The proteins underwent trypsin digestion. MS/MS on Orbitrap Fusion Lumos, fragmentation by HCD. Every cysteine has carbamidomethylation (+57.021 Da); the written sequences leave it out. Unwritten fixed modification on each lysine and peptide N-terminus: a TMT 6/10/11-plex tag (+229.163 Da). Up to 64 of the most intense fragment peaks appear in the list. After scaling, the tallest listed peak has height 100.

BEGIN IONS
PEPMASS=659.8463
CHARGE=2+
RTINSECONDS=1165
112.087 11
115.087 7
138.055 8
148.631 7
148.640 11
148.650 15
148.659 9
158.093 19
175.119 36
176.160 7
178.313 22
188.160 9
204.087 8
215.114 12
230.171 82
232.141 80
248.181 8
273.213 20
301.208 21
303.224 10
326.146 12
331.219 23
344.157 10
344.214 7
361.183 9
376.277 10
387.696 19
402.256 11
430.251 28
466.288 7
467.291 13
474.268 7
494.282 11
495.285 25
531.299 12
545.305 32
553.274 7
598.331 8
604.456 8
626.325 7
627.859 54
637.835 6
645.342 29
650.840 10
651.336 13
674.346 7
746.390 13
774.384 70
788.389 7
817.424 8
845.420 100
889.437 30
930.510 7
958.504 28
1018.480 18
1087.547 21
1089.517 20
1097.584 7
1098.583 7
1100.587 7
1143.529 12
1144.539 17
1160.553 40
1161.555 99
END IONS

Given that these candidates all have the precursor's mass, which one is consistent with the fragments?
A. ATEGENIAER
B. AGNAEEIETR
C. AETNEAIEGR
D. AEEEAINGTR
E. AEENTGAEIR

Pick C, AETNEAIEGR.

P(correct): 99%
Labelled peaks: y_1 (175.119); y_2 (232.141); y_3 (361.183); y_4 (474.268); y_5 (545.305); y_6 (674.346); y_7 (788.389); y_8 (889.437); y_9 (1018.480); b_1 (301.208); b_2 (430.251); b_3 (531.299); b_4 (645.342); b_5 (774.384); b_6 (845.420); b_7 (958.504); b_8 (1087.547); y_1-NH3 (158.093); y_2-NH3 (215.114); y_3-NH3 (344.157); a_1 (273.213); a_2 (402.256); a_5 (746.390); a_6 (817.424); a_7 (930.510); precursor-H2O++ (650.840); precursor-NH3++ (651.336); imm(R-NH3) (112.087); whole tag (230.171)